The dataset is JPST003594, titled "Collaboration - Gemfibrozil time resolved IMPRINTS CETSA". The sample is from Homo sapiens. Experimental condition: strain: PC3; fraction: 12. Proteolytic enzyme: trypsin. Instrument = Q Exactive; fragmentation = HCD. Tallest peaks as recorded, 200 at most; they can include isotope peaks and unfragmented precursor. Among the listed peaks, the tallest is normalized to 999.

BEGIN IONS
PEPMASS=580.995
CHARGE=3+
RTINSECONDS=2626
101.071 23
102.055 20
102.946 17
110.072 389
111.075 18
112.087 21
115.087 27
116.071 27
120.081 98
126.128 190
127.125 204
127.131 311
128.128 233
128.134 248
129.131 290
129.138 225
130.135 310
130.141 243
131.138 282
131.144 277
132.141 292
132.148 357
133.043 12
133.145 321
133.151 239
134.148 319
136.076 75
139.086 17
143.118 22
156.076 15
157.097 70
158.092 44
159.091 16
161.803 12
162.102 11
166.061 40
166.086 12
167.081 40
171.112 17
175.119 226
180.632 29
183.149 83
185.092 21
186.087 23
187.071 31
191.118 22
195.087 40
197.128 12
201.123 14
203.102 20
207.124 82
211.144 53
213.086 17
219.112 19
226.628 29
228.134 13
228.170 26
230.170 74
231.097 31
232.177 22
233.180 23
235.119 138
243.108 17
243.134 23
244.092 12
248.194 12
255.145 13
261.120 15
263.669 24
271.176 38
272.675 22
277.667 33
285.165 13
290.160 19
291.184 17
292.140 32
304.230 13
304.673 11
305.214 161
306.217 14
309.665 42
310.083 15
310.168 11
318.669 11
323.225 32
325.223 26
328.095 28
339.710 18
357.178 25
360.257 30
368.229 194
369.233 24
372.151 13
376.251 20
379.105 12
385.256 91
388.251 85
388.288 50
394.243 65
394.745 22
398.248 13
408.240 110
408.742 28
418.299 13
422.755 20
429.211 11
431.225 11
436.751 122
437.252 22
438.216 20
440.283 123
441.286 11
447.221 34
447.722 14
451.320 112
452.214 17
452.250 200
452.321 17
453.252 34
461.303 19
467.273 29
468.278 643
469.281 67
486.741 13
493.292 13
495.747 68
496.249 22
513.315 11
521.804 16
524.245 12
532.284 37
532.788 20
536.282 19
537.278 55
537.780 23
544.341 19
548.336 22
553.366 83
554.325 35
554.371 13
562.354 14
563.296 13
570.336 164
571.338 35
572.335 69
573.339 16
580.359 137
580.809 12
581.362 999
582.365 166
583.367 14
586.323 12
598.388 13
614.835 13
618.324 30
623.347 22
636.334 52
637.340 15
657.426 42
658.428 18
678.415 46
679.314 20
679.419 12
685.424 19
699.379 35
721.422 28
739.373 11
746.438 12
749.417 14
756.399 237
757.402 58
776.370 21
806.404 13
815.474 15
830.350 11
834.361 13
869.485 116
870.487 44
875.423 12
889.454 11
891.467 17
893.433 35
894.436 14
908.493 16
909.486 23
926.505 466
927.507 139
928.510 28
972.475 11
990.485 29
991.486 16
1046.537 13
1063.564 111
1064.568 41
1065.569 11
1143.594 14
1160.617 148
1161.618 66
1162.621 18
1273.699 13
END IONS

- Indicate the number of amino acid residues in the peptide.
  It has 13 residues.

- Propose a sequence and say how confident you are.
  [TMTpro]-YLPHGLGEGQPLR 99%

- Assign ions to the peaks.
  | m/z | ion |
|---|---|
| 175.119 | y1 |
| 385.256 | y3 |
| 513.315 | y4 |
| 570.336 | y5 |
| 699.379 | y6 |
| 756.399 | y7 |
| 869.485 | y8 |
| 926.505 | y9 |
| 1063.564 | y10 |
| 532.284 | y10++ |
| 1160.617 | y11 |
| 1273.699 | y12 |
| 468.278 | b1 |
| 678.415 | b3 |
| 815.474 | b4 |
| 408.240 | b4++ |
| 436.751 | b5++ |
| 493.292 | b6++ |
| 521.804 | b7++ |
| 586.323 | b8++ |
| 614.835 | b9++ |
| 158.092 | y1-NH3 |
| 271.176 | y2-NH3 |
| 368.229 | y3-NH3 |
| 739.373 | y7-NH3 |
| 908.493 | y9-H2O |
| 909.486 | y9-NH3 |
| 1046.537 | y10-NH3 |
| 1143.594 | y11-NH3 |
| 440.283 | a1 |
| 553.366 | a2 |
| 143.118 | GL-CO internal |
| 171.112 | GL internal |
| 183.149 | LP-CO internal |
| 186.087 | GQ internal |
| 187.071 | GE internal |
| 195.087 | HG internal |
| 207.124 | PH-CO internal |
| 211.144 | LP internal |
| 228.134 | GLG internal |
| 235.119 | PH internal |
| 244.092 | GEG internal |
| 292.140 | PHG internal |
| 357.178 | GLGE internal |
| 372.151 | GEGQ internal |
| 101.071 | imm. Q |
| 102.055 | imm. E |
| 110.072 | imm. H |
| 112.087 | imm. R-NH3 |
| 136.076 | imm. Y |
| 305.214 | cleaved tag |
| 126.128 | reporter |
| 127.125 | reporter |
| 127.131 | reporter |
| 128.128 | reporter |
| 128.134 | reporter |
| 129.131 | reporter |
| 129.138 | reporter |
| 130.135 | reporter |
| 130.141 | reporter |
| 131.138 | reporter |
| 131.144 | reporter |
| 132.141 | reporter |
| 132.148 | reporter |
| 133.145 | reporter |
| 133.151 | reporter |
| 134.148 | reporter |
| 111.075 | imm. H isotope |
| 306.217 | cleaved tag isotope |
| 369.233 | y3-NH3 isotope |
| 408.742 | b4++ isotope |
| 437.252 | b5++ isotope |
| 441.286 | a1 isotope |
| 469.281 | b1 isotope |
| 532.788 | y10++ isotope |
| 554.371 | a2 isotope |
| 571.338 | y5 isotope |
| 679.419 | b3 isotope |
| 757.402 | y7 isotope |
| 870.487 | y8 isotope |
| 927.507 | y9 isotope |
| 928.510 | y9 2nd isotope |
| 1064.568 | y10 isotope |
| 1065.569 | y10 2nd isotope |
| 1161.618 | y11 isotope |
| 1162.621 | y11 2nd isotope |